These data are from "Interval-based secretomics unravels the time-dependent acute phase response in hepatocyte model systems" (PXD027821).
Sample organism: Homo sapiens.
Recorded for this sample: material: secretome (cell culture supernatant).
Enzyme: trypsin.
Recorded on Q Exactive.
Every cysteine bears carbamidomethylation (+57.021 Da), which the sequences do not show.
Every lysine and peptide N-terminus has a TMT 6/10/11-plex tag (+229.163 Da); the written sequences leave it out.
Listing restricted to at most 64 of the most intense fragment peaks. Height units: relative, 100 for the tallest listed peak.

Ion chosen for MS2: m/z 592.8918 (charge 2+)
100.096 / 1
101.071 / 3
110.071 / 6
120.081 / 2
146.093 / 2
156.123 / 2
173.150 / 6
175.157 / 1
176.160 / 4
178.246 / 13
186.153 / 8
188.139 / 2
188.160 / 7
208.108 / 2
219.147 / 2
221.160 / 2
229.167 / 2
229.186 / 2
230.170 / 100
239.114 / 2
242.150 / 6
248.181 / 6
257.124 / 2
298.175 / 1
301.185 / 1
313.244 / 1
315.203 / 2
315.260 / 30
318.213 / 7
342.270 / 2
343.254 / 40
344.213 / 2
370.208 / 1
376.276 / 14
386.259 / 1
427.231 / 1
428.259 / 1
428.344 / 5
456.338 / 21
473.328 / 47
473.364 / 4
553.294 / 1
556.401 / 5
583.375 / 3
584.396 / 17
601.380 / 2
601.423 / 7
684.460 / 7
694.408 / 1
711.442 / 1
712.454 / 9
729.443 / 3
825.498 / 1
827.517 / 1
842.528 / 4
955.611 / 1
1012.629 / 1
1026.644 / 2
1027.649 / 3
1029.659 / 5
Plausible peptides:
#1 LLAGGPAK | 60%
#2 LLAGGAPK | 30%
Peaks accounted for for the leading candidate: cleaved tag at 230.17, b1 at 343.25, a1 at 315.26, b2 at 456.34, b4 at 584.40, y1 at 376.28, int. LAG at 242.15, a4 at 556.40, a2 at 428.34, y7 at 842.53, y4-H2O at 583.38, y6 at 729.44, y7-NH3 at 825.50